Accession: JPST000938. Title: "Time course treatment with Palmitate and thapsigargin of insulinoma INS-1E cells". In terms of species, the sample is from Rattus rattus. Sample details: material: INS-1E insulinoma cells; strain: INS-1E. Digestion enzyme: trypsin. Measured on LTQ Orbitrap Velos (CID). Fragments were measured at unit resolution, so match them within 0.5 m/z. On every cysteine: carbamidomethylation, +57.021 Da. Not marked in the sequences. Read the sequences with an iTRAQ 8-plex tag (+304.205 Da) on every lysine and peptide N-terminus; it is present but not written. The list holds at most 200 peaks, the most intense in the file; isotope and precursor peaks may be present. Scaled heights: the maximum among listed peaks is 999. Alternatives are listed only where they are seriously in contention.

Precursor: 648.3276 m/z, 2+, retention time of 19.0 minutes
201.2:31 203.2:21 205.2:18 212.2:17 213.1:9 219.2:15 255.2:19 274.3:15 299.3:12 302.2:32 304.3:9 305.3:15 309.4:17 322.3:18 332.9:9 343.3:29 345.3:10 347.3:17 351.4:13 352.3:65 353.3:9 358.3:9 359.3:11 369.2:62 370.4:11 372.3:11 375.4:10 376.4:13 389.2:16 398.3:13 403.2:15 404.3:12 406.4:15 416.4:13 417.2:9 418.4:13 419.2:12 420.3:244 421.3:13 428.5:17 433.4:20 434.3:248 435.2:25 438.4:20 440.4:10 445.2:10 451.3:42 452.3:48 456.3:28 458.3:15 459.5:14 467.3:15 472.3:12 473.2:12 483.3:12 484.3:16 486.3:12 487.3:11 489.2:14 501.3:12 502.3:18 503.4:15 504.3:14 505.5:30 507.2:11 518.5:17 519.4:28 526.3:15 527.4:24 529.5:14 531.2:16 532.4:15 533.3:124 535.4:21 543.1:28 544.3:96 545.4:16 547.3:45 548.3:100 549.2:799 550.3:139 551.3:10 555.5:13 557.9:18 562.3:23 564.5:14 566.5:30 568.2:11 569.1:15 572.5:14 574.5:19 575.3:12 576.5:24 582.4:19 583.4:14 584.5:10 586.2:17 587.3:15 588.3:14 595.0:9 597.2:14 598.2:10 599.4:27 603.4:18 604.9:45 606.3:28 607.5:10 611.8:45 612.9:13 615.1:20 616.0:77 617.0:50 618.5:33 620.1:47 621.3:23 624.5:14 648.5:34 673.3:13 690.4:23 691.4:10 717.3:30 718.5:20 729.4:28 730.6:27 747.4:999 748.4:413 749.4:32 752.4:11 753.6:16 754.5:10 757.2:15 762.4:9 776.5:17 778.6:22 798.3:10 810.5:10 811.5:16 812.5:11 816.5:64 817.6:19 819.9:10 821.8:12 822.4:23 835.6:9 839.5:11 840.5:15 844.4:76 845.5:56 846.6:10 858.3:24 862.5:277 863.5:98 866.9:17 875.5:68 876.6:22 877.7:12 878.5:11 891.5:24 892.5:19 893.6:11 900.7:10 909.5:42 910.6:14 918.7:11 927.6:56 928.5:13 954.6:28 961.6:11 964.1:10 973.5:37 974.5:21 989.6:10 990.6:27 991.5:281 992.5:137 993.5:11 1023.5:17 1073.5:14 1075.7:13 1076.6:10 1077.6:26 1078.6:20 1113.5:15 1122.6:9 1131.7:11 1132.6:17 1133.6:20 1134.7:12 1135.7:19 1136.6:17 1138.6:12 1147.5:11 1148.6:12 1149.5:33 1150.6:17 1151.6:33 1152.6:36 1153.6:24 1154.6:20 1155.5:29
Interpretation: EN(+0.98)GFSSPPR
Chance of being right: 99%
Could also be: none
Modifications: deamidation on N2
Calculated monoisotopic mass: 1294.6460 Da
Mass error: -4.2 ppm
Bond coverage: 5 of 8
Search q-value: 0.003
Observed mass: 1294.641 Da
Order not shown by the fragments: F4-S5, P7-R9
Peak annotations:
mz,ion
352.3,y3-NH3
353.3,y3-NH3 isotope
369.2,y3
370.4,y3 isotope
434.3,b1
435.2,b1 isotope
456.3,y4
549.2,b2
550.3,b2 isotope
606.3,b3
607.5,b3 isotope
690.4,y6
691.4,y6 isotope
729.4,y7-H2O
747.4,y7
748.4,y7 isotope
822.4,b5-H2O
844.4,y8-H2O
862.5,y8
863.5,y8 isotope
909.5,b6-H2O
910.6,b6-H2O isotope
927.6,b6
928.5,b6 isotope